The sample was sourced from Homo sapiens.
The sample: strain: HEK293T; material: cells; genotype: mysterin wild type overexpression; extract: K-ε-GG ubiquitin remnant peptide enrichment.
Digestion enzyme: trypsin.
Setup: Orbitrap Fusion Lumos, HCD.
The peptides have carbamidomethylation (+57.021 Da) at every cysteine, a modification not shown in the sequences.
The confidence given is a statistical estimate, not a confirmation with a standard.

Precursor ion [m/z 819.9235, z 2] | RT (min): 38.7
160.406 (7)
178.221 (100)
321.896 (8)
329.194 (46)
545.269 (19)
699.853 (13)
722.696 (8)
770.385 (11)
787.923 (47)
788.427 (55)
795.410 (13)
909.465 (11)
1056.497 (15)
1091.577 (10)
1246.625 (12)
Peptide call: LQK[GG]VM[Oxidation]NHITDGPR (strong)
PTMs: a diglycine remnant of ubiquitin on K3 and oxidation on M5 | Molecular formula: C68H115N23O22S | Mass error: +1.0 ppm | Share of listed intensity explained: 55% | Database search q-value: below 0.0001 | Protein's organism: Homo sapiens | Order not fixed by the main ion series: L1-V4, H7-I8, T9-D10, G11-R13
Explained peaks:
m/z 788.43: parent-CH4SO++ iso1
m/z 787.92: parent-CH4SO++
m/z 329.19: y(3)
m/z 545.27: y(5)
m/z 1056.50: y(9)
m/z 795.41: y(7)
m/z 909.47: y(8)